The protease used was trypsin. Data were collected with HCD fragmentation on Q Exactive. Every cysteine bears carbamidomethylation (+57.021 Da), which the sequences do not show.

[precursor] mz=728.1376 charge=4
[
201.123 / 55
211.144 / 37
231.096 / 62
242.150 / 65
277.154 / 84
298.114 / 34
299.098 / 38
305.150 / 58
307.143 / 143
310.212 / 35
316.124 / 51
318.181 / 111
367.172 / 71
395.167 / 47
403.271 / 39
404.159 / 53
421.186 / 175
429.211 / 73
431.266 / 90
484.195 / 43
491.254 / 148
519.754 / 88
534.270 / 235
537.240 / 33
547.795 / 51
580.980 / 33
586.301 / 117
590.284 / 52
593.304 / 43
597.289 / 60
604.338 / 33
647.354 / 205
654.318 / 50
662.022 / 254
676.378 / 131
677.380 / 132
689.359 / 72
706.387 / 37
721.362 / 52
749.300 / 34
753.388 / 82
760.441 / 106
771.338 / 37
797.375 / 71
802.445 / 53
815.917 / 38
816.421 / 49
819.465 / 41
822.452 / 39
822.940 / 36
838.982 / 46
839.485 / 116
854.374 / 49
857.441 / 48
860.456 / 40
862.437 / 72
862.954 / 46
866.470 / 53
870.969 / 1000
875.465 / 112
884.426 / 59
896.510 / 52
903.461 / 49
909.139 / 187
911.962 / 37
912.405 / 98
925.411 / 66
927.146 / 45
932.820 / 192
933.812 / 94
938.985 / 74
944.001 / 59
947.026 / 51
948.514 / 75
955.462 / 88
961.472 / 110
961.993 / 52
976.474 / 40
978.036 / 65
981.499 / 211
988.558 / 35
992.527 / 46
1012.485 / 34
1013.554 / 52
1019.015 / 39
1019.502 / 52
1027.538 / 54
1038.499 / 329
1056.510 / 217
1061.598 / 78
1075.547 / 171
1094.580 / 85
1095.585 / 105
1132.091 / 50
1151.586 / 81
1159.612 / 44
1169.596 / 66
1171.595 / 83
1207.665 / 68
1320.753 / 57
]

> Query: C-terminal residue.
K, that is, lysine.

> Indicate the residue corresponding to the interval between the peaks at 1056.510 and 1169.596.
For a gap of 113.086, the match is leucine or isoleucine (L/I), with residue mass 113.084.

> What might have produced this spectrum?
#1 IAGVNHEYATIPGVREDVLDILLNCK | 99%

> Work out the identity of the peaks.
  211.144 int. IP
  242.150 b3
  307.143 y2
  404.159 y3-NH3
  421.186 y3
  519.754 b10-H2O++
  534.270 y4
  580.980 y15+++
  647.354 y5
  654.318 int. PGVRED
  721.362 b7
  760.441 y6
  870.969 y15++
  875.465 y7
  884.426 b8
  909.139 y24+++
  911.962 b17++
  932.820 y25+++
  955.462 b9
  978.036 y17++
  988.558 y8
  1013.554 y18++
  1038.499 b10-H2O
  1056.510 b10
  1075.547 b20++
  1132.091 b21++
  1151.586 b11-H2O
  1159.612 y20++
  1169.596 b11

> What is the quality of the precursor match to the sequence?
Calculation gives m/z 728.1352, hence an error of +3.3 ppm.

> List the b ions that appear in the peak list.
b3, b7, b8, b9, b10, b11, b17, b20 and b21.